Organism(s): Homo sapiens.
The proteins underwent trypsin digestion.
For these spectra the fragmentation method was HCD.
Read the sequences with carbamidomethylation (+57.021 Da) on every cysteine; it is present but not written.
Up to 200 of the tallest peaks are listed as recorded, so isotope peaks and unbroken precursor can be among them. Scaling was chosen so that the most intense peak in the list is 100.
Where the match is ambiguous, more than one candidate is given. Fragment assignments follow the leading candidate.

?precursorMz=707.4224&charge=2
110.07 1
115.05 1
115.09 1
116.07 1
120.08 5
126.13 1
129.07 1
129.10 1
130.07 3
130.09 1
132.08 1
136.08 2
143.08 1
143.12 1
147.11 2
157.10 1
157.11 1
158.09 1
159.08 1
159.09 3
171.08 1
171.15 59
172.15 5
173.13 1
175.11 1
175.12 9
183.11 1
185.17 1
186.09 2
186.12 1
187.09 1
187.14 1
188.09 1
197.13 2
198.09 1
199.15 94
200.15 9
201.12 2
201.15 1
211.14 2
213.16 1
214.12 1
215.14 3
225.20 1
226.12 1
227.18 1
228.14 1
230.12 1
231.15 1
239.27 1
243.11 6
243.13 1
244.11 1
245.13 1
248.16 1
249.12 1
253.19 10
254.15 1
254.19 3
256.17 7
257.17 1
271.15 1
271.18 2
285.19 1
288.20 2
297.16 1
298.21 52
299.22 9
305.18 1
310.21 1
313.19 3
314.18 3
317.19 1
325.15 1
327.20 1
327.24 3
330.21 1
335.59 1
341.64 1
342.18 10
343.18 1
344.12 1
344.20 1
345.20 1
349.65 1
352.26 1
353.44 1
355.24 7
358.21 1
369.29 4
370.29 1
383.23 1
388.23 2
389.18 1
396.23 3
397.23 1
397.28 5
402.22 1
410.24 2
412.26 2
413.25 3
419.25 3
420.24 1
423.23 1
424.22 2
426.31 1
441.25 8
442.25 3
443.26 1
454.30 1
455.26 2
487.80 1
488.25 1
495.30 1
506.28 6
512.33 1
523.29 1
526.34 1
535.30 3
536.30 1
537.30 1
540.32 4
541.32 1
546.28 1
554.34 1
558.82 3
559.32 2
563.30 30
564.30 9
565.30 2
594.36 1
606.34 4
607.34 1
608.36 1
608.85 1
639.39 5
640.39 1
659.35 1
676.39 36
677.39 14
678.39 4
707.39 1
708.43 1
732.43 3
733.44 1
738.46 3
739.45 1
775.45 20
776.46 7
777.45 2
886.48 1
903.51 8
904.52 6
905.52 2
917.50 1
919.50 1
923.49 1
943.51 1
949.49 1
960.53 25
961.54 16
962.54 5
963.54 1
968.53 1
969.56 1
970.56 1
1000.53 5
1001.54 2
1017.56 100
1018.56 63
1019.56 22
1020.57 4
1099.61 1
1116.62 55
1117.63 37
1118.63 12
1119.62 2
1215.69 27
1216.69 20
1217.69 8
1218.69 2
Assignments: y1 175.12 | y2 288.20 | y3 419.25 | y4 506.28 | y5 563.30 | y6 676.39 | y7 775.45 | y7^2+ 388.23 | y8 903.51 | y9 960.53 | y10 1017.56 | y11 1116.62 | y11^2+ 558.82 | y12 1215.69 | b2 199.15 | b3 298.21 | b4 397.28 | b5 454.30 | b7 639.39 | b8 738.46 | y1-H2O 157.11 | y1-NH3 158.09 | y2-NH3 271.18 | y3-NH3 402.22 | y5-NH3 546.28 | y6-NH3 659.35 | y9-NH3 943.51 | y10-NH3 1000.53 | y11-NH3 1099.61 | a2 171.15 | a4 369.29 | a5 426.31 | int GG 115.05 | int VG-CO 129.10 | int VG 157.10 | int VI-CO 185.17 | int GQ 186.09 | int VI 213.16 | int VGG 214.12 | int QV 228.14 | int GGQ 243.11 | int VVG 256.17 | int VVGG 313.19 | int VGGQ 342.18 | int VVVG 355.24 | a2 isotope 172.15 | b2 isotope 200.15 | int VVG isotope 257.17 | b3 isotope 299.22 | int VGGQ isotope 343.18 | a4 isotope 370.29 | y3 isotope 420.24 | y11^2+ isotope 559.32 | y5 isotope 564.30 | y5 2nd isotope 565.30 | b7 isotope 640.39 | y6 isotope 677.39 | y6 2nd isotope 678.39 | y7 isotope 776.46 | y8 isotope 904.52 | y8 2nd isotope 905.52 | y9 isotope 961.54 | y9 2nd isotope 962.54 | y9 3rd isotope 963.54 | y10 isotope 1018.56 | y10 2nd isotope 1019.56 | y10 3rd isotope 1020.57 | y11 isotope 1117.63 | y11 2nd isotope 1118.63 | y11 3rd isotope 1119.62 | y12 isotope 1216.69 | y12 2nd isotope 1217.69 | y12 3rd isotope 1218.69
Best hit: VVVVGGQVIGSMLR (high)
Modifications: none
Calculated monoisotopic mass: 1412.8174 Da
Error: +9.1 ppm
Share of listed intensity explained: 86%
Bonds covered: 12 of 13
Species: Homo sapiens
Precursor neutral mass: 1412.830 Da
Stretches of unproven order: none